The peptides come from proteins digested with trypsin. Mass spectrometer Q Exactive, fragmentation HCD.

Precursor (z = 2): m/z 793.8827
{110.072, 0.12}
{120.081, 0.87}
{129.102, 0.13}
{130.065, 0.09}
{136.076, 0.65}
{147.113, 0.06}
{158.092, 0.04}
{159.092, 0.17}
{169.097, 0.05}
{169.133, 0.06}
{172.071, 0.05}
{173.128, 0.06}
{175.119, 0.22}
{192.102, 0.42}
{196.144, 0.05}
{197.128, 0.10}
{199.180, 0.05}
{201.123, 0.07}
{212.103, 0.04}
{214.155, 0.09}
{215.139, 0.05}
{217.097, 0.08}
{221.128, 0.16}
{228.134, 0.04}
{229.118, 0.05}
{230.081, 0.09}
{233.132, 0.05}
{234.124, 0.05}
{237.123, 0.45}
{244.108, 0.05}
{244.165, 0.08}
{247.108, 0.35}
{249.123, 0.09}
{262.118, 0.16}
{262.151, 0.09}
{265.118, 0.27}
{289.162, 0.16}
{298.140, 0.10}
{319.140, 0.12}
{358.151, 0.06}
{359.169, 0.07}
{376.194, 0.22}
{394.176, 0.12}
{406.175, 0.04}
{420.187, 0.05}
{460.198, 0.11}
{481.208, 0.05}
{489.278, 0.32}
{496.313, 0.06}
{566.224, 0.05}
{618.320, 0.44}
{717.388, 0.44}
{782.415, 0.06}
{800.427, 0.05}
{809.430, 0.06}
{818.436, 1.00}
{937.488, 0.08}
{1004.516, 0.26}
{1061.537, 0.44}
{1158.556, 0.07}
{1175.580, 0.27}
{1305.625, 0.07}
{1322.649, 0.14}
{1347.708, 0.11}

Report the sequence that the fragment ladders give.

The 2+ precursor ion, m/z 793.8827, has neutral mass 1585.751 Da.

Take water plus a proton (19.018) as the start and read the y series from the C-terminus:
y1 175.119: +156.101 = R
y2 262.151: +87.032 = S
y3 376.194: +114.043 = N
y4 489.278: +113.084 = L/I
y5 618.320: +129.042 = E
y6 717.388: +99.068 = V
y7 818.436: +101.048 = T
y8 1004.516: +186.080 = W
y9 1061.537: +57.021 = G
y10 1175.580: +114.043 = N
y11 1322.649: +147.069 = F
Remainder from the last y ion to MH+: 264.11 = possibly T + Y

Together the steps give {264.11}FNGWTVELNSR, with each open stretch written as its mass. I and L are not distinguished.

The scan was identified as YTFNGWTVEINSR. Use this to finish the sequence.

The gap of 264.11 is YT, calculated 264.111.
Calculated mass 1585.753 Da; observed 1585.751 Da.

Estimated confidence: near certain, 99%
Peak annotations: imm F = 120.081, imm Y = 136.076, y1-NH3+ = 158.092, imm W = 159.092, internal NG = 172.071, internal TV-CO = 173.128, y1+ = 175.119, internal TV = 201.123, internal TF-CO = 221.128, internal IN = 228.134, internal VE = 229.118, internal FN-CO = 234.124, a2+ = 237.123, internal GW = 244.108, b2-H2O+ = 247.108, internal TF = 249.123, internal FN = 262.118, y2+ = 262.151, b2+ = 265.118, internal FNG = 319.140, internal NGW = 358.151, y3-NH3+ = 359.169, y3+ = 376.194, b3-H2O+ = 394.176, internal TFNG = 420.187, y4+ = 489.278, b5-NH3+ = 566.224, y5+ = 618.320, y6+ = 717.388, y7-H2O+ = 800.427, y7+ = 818.436, y8+ = 1004.516, y9+ = 1061.537, y10-NH3+ = 1158.556, y10+ = 1175.580, y11-NH3+ = 1305.625, y11+ = 1322.649